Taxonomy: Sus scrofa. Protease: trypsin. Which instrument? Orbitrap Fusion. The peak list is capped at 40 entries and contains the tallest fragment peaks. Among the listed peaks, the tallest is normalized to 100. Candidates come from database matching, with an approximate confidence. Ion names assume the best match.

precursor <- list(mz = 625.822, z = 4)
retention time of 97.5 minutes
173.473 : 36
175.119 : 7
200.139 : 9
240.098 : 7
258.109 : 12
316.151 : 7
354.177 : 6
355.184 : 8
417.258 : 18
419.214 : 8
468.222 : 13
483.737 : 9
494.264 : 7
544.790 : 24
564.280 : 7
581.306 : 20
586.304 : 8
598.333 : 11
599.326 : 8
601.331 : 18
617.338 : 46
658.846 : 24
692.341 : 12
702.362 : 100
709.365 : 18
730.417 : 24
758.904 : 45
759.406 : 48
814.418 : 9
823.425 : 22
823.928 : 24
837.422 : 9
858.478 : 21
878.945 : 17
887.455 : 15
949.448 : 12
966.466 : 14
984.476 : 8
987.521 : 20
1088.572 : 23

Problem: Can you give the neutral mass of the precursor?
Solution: 2499.259 Da, where the mass equals 4 times (m/z − 1.00728).

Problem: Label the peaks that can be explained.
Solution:
175.119	y(1)
417.258	y(4)
617.338	y(6)
730.417	y(7)
858.478	y(8)
987.521	y(9)
494.264	y(9)^2
1088.572	y(10)
544.790	y(10)^2
601.331	y(11)^2
658.846	y(12)^2
702.362	y(13)^2
758.904	y(14)^2
823.425	y(15)^2
887.455	y(16)^2
984.476	b(8)
814.418	y(15)-18^2
878.945	y(16)-17^2
354.177	b(3)-18
468.222	b(4)-18
581.306	b(5)-18
709.365	b(6)-18
355.184	b(6)-18^2
837.422	b(7)-18
419.214	b(7)-18^2
966.466	b(8)-18
483.737	b(8)-18^2
240.098	internal-QE-18
258.109	internal-QE
316.151	internal-ISD
759.406	y(14)^2+i
823.928	y(15)^2+i

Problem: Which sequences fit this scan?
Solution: ENKNLQQEISDLTEQIAEGGKR
P(correct): 99%

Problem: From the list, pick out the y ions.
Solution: y1, y4, y6, y7, y8, y9, y10, y11, y12, y13, y14, y15 and y16.

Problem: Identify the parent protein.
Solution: Myosin-2 (MYH2, Q9TV63), residues 1505 to 1526; number of other genes with the same peptide: 9.